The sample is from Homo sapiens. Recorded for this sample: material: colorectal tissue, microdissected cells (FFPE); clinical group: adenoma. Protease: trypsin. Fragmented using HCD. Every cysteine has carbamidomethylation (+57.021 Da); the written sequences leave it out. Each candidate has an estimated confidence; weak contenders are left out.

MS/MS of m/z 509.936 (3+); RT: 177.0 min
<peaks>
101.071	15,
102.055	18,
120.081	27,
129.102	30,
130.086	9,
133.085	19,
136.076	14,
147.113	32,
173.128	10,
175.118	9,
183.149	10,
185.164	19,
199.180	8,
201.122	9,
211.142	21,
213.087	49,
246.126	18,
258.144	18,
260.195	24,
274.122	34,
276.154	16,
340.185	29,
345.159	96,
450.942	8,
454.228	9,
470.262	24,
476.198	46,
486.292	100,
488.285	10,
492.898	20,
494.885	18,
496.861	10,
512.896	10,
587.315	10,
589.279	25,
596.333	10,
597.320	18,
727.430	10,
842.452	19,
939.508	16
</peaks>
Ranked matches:
* CLAMLPDLQPLEK, probability 99%
Modified residues: only the fixed ones | Formula: C67H114N16O20S2 | Matched intensity: 75% | Protein match: Telomerase protein component 1 (TEP1, Q99973) | Position in protein: 21-33 | Taxon: Homo sapiens | Precursor neutral mass: 1526.786 Da
Ions assigned: 101.07 is immonium Q; 102.06 is immonium E; 129.10 is y1-18; 130.09 is y1-17; 147.11 is y1; 183.15 is internal LP-28; 211.14 is internal LP; 213.09 is internal PD; 246.13 is a2; 258.14 is y2-18; 274.12 is b2; 276.15 is y2; 340.19 is internal PLE; 345.16 is b3; 454.23 is internal PDLQ; 470.26 is y8(2+); 476.20 is b4; 486.29 is y4; 589.28 is b5; 596.33 is y5-18; 597.32 is y5-17; 727.43 is y6; 842.45 is y7; 939.51 is y8